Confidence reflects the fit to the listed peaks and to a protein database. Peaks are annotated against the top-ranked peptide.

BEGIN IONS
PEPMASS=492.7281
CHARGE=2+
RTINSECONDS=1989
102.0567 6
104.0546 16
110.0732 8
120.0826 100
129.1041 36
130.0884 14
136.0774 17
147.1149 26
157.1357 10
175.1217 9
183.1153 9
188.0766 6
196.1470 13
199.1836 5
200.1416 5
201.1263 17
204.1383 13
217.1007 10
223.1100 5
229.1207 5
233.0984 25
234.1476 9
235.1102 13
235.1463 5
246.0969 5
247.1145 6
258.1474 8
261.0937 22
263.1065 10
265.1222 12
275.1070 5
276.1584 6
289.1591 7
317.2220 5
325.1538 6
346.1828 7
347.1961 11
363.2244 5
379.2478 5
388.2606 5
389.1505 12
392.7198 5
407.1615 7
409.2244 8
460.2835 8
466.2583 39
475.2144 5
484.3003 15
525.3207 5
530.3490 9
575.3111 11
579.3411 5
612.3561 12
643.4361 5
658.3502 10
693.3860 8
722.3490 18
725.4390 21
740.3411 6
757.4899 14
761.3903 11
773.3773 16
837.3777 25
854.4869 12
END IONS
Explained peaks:
y1	147.1149
y2	276.1584
y3	347.1961
y4	460.2835
y5	575.3111
y6	722.3490
y7	837.3777
b2	263.1065
y1-18	129.1041
y1-17	130.0884
y2-18	258.1474
y6-64	658.3502
y7-64	773.3773
a2	235.1102
imm(E)	102.0567
imm(M)	104.0546
imm(F)	120.0826
Candidate sequences:
* FDM(+15.99)DLAEK	very strong
Modifications: oxidation on M3
Formula: C42H65N9O16S
Precursor mass error: +14.9 ppm
Share of listed intensity explained: 42%
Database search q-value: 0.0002
Neutral mass: 983.442 Da
Another precursor seems to contribute: MELSHAIGK/2 at m/z 493.27, with y2 204.1383, b2 261.0937, y3 317.2220, y4 388.2606, y5 525.3207, y6 612.3561, y7 725.4390, y8 854.4869

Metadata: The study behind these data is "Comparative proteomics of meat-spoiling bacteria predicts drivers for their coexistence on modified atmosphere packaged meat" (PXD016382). Sample details: material: bacterial cells; medium: meat simulation medium; time: exponential growth phase. enzyme=trypsin. Fragment spectra were generated by HCD and measured on Q Exactive HF-X.